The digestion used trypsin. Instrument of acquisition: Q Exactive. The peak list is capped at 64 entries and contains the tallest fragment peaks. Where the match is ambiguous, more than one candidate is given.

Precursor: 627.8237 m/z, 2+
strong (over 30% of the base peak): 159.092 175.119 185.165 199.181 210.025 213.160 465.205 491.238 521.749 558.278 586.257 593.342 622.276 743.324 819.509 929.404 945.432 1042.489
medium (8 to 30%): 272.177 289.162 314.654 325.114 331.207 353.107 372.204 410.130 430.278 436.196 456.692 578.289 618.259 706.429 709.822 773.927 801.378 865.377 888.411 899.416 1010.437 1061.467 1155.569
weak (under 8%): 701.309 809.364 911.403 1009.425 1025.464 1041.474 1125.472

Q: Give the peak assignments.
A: y1 +R = 175.12 | y3 +GV = 331.21 | y4 +C(+57.02) = 491.24 | y5 2+ +H = 314.65 | y6 +D = 743.32 | y7 +W = 929.40 | y7 2+ = 465.21 | y8 +L = 1042.49 | y8 2+ = 521.75 | y9 +L = 1155.57 | y9 2+ = 578.29 | b2 +VL = 213.16 | y7-NH3 2+ = 456.69 | y8-NH3 = 1025.46 | a2 = 185.17 | imm W = 159.09

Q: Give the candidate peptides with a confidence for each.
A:
1. VLLWDHC(+57.02)GVR | 99%
Probably mixed in: QDGSGWWM(+15.99)NR (2+, m/z 626.76): y2 = 289.16 | y3 = 436.20 | y4 = 622.28 | y6 = 865.38 | y8 = 1009.43